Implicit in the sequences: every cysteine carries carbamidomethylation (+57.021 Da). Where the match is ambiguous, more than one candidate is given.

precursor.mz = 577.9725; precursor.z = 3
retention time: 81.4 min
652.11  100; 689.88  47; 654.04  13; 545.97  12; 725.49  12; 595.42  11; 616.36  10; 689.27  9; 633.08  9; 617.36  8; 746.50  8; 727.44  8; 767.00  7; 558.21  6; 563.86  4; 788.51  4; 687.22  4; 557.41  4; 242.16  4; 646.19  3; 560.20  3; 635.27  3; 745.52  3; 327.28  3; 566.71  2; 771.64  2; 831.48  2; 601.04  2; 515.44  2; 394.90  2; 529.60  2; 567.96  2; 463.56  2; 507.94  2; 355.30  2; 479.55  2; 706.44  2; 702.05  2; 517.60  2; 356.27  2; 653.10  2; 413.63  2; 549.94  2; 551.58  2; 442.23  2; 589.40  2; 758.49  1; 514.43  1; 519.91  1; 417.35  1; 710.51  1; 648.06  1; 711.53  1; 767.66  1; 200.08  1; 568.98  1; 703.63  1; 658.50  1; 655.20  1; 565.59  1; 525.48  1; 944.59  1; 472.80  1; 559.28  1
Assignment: AQLEFNQIK[Carbamyl]AEIER (90%)
Modifications: carbamylation on K9; Elemental formula: C75H122N22O25; Calculated mass: 1730.8951 Da; Share of listed intensity explained: 8%; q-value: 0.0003; Observed mass: 1730.896 Da
Peak annotations:
652.11  100 ?; 689.88  47 ?; 654.04  13 ?; 545.97  12 ?; 725.49  12 ?; 595.42  11 ?; 616.36  10 ?; 689.27  9 ?; 633.08  9 ?; 617.36  8 ?; 746.50  8 ?; 727.44  8 ?; 767.00  7 y12²⁺; 558.21  6 b9²⁺; 563.86  4 ?; 788.51  4 y6; 687.22  4 ?; 557.41  4 ?; 242.16  4 ?; 646.19  3 y10²⁺; 560.20  3 ?; 635.27  3 ?; 745.52  3 ?; 327.28  3 ?; 566.71  2 ?; 771.64  2 ?; 831.48  2 b7; 601.04  2 ?; 515.44  2 y8²⁺; 394.90  2 y6²⁺; 529.60  2 ?; 567.96  2 ?; 463.56  2 ?; 507.94  2 ?; 355.30  2 ?; 479.55  2 ?; 706.44  2 ?; 702.05  2 ?; 517.60  2 ?; 356.27  2 ?; 653.10  2 ?; 413.63  2 ?; 549.94  2 ?; 551.58  2 ?; 442.23  2 ?; 589.40  2 ?; 758.49  1 ?; 514.43  1 ?; 519.91  1 ?; 417.35  1 ?; 710.51  1 ?; 648.06  1 ?; 711.53  1 ?; 767.66  1 ?; 200.08  1 ?; 568.98  1 ?; 703.63  1 ?; 658.50  1 ?; 655.20  1 ?; 565.59  1 ?; 525.48  1 ?; 944.59  1 ?; 472.80  1 ?; 559.28  1 ?

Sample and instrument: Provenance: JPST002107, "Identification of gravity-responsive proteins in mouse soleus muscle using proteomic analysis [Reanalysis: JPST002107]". Taxonomy: Mus musculus. Peptides were produced with trypsin as the protease. Acquired on LTQ Orbitrap Elite. Fragment tolerance: 0.5 m/z.